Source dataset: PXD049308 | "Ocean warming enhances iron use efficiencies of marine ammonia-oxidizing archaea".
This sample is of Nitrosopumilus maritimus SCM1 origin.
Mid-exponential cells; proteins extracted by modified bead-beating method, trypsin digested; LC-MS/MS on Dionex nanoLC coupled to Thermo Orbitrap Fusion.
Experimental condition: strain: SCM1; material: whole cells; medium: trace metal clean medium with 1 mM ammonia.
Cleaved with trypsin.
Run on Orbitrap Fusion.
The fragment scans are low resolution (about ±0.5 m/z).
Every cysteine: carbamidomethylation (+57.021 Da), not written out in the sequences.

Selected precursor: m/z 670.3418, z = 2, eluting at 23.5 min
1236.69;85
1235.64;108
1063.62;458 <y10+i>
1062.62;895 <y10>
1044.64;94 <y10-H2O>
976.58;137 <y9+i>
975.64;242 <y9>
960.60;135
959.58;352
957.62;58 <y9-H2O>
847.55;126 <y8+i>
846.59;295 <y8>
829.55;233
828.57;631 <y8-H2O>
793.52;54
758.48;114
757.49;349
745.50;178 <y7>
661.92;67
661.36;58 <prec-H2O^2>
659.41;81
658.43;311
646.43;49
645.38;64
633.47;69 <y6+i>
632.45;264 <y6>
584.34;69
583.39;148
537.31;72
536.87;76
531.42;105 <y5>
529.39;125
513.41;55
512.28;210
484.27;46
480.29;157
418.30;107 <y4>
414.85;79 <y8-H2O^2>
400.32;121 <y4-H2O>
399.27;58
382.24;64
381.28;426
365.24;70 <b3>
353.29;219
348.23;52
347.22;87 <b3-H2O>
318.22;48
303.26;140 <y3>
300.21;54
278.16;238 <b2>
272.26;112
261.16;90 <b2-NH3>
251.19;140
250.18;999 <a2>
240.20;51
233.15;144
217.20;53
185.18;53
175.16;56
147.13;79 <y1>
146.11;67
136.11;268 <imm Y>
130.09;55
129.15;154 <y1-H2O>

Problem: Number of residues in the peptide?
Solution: Its length is 12 residues.

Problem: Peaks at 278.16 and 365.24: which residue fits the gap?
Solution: Measured gap 87.08 versus residue mass 87.03: a match to serine (S).

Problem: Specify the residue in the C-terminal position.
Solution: Lysine (K)

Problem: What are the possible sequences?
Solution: NYSETITLDGVK (near certain)

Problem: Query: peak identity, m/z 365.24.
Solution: Ion b3 is the peak at m/z 365.24: the first 3 residues (NYS), charge 1+.

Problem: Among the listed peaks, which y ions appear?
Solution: y1, y3, y4, y5, y6, y7, y8, y9 and y10.